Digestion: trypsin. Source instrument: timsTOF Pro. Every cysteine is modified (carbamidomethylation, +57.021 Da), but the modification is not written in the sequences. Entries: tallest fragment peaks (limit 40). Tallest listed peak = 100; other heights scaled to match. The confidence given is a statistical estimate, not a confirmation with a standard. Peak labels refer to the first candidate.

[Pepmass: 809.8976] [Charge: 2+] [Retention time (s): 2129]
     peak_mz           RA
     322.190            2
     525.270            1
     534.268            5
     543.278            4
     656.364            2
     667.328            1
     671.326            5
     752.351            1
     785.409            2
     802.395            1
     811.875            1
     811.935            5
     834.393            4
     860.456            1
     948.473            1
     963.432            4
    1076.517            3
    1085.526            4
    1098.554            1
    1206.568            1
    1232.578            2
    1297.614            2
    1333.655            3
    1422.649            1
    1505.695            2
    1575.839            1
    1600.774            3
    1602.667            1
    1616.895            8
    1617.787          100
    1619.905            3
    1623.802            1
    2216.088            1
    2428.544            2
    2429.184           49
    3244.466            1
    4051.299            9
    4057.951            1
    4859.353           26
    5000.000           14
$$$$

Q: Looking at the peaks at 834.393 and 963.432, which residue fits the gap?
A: The spacing of 129.039 matches glutamate (E), whose residue mass is 129.043.

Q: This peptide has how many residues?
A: Peptide length = 13 residues.

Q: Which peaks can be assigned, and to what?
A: y(5) 671.326, y(4) 534.268, b(9) 1085.526, y(7) 963.432, y(6) 834.393, b(5) 543.278, y(10) 1333.655, y(8) 1076.517, y(2) 322.190, y(12) 1505.695, b(7) 785.409, b(6) 656.364, b(11) 1297.614, b(8) 948.473, y(10)^2 667.328, b(5)-H2O 525.270

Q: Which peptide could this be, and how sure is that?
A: LGDKEIEYHPDFR [99%]

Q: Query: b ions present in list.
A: b5, b6, b7, b8, b9 and b11.

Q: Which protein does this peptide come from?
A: Dynein beta chain, ciliary (EDS130_LOCUS5098, A0A813T3S5, Adineta ricciae), residues 3607 to 3619 (other genes whose proteins hold it: 6).

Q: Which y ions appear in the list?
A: y2, y4, y5, y6, y7, y8, y10 and y12.

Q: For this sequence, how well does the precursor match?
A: The expected m/z is 809.8966, making the error +1.2 ppm.